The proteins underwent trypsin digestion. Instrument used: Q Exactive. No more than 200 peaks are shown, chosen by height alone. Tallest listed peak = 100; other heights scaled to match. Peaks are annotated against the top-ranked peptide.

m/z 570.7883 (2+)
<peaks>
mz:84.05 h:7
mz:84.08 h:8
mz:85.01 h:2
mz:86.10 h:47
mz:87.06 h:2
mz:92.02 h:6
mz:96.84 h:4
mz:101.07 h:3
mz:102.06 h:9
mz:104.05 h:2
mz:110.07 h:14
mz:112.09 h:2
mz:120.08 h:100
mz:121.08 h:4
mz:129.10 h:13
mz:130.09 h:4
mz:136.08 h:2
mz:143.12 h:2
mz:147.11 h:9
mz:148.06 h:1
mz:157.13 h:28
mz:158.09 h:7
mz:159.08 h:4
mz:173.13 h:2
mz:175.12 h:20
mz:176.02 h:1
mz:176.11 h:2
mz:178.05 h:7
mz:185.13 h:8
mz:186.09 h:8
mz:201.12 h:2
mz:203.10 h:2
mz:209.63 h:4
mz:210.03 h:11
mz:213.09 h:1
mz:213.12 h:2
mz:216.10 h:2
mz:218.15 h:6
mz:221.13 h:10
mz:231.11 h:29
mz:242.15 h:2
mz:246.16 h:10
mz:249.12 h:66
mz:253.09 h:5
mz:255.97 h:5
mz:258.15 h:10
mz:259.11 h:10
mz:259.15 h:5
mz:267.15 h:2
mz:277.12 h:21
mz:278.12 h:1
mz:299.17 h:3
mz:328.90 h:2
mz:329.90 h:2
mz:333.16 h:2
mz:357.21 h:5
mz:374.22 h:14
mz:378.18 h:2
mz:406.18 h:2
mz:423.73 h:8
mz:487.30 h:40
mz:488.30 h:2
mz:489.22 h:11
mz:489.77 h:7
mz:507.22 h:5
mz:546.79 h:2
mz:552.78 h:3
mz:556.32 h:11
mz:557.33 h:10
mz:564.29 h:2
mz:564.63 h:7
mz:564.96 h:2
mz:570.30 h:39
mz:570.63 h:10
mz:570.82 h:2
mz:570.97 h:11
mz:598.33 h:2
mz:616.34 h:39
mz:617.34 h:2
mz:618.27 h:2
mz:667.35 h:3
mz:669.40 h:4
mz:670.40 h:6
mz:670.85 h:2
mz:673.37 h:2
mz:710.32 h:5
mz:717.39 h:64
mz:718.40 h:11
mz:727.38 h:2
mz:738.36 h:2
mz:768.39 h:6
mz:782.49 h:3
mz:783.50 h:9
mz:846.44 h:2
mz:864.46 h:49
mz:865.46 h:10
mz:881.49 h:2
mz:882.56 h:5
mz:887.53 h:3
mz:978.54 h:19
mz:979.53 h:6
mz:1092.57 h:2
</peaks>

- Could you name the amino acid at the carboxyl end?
  It is arginine (R).

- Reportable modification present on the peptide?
  None.

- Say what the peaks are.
  - 84.05: imm E-H2O
- 86.10: imm L/I
- 101.07: imm Q
- 102.06: a1
- 112.09: imm R-NH3
- 120.08: imm F
- 121.08: imm F isotope
- 158.09: y1-NH3
- 175.12: y1
- 242.15: internal-LQ
- 246.16: y2
- 249.12: a2
- 259.11: b2-H2O
- 277.12: b2
- 278.12: b2 isotope
- 374.22: y3
- 406.18: b3-H2O
- 423.73: y7-H2O²⁺
- 487.30: y4
- 488.30: y4 isotope
- 507.22: b4-H2O
- 598.33: y5-H2O
- 616.34: y5
- 717.39: y6
- 718.40: y6 isotope
- 864.46: y7
- 865.46: y7 isotope

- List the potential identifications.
  1) EFFTELQAR (prob. 99%)

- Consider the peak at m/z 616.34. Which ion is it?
  You are looking at y5 at m/z 616.34, which corresponds to the last 5 residues (ELQAR), charge 1+.

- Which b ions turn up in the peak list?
  b2.